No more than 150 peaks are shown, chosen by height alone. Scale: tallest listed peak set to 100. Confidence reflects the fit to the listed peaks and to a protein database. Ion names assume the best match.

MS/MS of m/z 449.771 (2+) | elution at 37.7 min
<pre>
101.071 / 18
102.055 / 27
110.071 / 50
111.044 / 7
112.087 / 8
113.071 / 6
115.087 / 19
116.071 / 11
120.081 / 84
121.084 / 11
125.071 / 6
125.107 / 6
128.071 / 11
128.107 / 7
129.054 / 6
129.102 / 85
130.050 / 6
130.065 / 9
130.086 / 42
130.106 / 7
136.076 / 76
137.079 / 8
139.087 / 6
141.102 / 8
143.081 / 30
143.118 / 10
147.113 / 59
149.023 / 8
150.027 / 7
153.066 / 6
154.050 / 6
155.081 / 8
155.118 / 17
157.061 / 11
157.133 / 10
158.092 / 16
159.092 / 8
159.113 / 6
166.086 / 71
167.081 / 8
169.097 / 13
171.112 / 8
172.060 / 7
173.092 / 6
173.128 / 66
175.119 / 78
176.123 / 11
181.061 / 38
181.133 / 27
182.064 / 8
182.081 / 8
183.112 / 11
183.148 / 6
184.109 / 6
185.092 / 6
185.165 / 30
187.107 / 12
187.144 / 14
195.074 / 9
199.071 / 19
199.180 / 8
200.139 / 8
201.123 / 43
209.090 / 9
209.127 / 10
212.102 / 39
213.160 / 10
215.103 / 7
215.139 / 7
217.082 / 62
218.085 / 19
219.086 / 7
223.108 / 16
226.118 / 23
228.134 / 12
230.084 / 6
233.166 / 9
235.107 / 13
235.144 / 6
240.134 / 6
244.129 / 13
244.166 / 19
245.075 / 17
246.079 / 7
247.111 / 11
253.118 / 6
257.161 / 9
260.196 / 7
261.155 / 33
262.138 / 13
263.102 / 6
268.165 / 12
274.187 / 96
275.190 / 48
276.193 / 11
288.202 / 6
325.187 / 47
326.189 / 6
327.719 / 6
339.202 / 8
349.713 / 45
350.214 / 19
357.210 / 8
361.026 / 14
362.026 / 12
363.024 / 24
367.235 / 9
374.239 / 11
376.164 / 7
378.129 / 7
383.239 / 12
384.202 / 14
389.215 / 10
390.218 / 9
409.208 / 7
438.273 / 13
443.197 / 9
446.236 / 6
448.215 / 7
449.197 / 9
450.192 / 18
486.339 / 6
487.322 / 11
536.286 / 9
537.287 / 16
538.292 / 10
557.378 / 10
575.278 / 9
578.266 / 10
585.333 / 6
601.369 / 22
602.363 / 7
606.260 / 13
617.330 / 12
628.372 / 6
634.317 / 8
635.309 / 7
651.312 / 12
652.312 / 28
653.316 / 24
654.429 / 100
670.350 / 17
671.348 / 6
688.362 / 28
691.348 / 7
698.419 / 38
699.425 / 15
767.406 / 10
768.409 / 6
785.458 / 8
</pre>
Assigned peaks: y1 +K at 147.113, y2 +N at 261.155, y3 +I at 374.239, y4 +L at 487.322, y4^2+ at 244.166, y5 +N at 601.369, y6 +P at 698.419, y6^2+ at 349.713, y7 +S at 785.458, b2 +LS at 201.123, y1-H2O at 129.102, y1-NH3 at 130.086, y2-NH3 at 244.129, y3-NH3 at 357.210, b2-H2O at 183.112, a2 at 173.128, y6^2+ isotope at 350.214, y6 isotope at 699.425
Sequences that fit:
1. LSPNLINK (confidence 0.99)
Molecular formula: C40H71N11O12
Matched intensity: 21%
Backbone bonds with an ion: 7 of 7
Taxon: Drosophila melanogaster
Observed mass: 897.527 Da
Order taken from the database: none

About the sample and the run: In terms of species, the sample is from Drosophila melanogaster. Proteins were cut into peptides with trypsin. Recorded with HCD fragmentation (instrument: Q Exactive).